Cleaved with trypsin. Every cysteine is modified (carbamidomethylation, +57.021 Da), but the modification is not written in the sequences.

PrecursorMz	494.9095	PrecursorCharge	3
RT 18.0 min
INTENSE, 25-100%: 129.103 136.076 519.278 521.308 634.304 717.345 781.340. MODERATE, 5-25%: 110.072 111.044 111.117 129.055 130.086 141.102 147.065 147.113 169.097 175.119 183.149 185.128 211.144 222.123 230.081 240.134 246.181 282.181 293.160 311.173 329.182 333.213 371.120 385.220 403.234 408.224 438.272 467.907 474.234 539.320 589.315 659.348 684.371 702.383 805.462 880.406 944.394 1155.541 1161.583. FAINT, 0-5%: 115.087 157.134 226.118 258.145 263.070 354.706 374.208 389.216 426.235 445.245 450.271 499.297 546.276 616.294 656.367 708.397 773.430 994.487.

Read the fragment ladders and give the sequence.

The 3+ precursor ion, m/z 494.9095, has neutral mass 1481.707 Da.

y fragments, read from the C-terminus, starting with one water and one proton (19.018):
y1 147.113: +128.095 = K
y2 246.181: +99.068 = V
y3 333.213: +87.032 = S
y ion 519.278: +186.065 = maybe W, or A + D, or E + G; order not shown
y ion 634.304: +115.026 = D
y ion 781.340: +147.036 = M(+15.99)
The gap from the last y ion to the whole peptide (MH+) is 701.37, which corresponds to an unresolved gap

b series, read from the N-terminus, beginning at a proton (1.007):
b2 258.145: +257.138 = maybe E + K, or R + T; order not shown
b3 329.182: +71.037 = A
b4 426.235: +97.053 = P
b5 539.320: +113.085 = L/I
b6 702.383: +163.063 = Y

These steps get as far as <gap 257.138>APLYM[Oxidation]D<gap 186.065>SVK, leaving the gaps open. L stands for leucine or isoleucine, which have the same mass.

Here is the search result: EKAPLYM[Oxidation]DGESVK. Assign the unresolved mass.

The gap of 257.138 is EK, calculated 257.138.
The gap of 186.065 is GE, calculated 186.064.
Peptide mass: 1481.707 Da (calculated).

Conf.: very high, 99%
Peak assignments: y1-H2O (129.103) | y1-NH3 (130.086) | immonium Y (136.076) | int(AP-CO) (141.102) | y1 (147.113) | int(AP) (169.097) | int(PL-CO) (183.149) | int(PL) (211.144) | b2-H2O (240.134) | y2 (246.181) | b2 (258.145) | int(M[Oxidation]D) (263.070) | int(APL) (282.181) | b3-H2O (311.173) | b3 (329.182) | y3 (333.213) | int(PLY) (374.208) | b4-H2O (408.224) | b4 (426.235) | int(APLY) (445.245) | y5 (519.278) | b5-H2O (521.308) | b5 (539.320) | y6-H2O (616.294) | y6 (634.304) | b6-H2O (684.371) | b6 (702.383) | y7-CH4SO (717.345) | y7 (781.340) | y8-CH4SO (880.406) | y11-CH4SO (1161.583)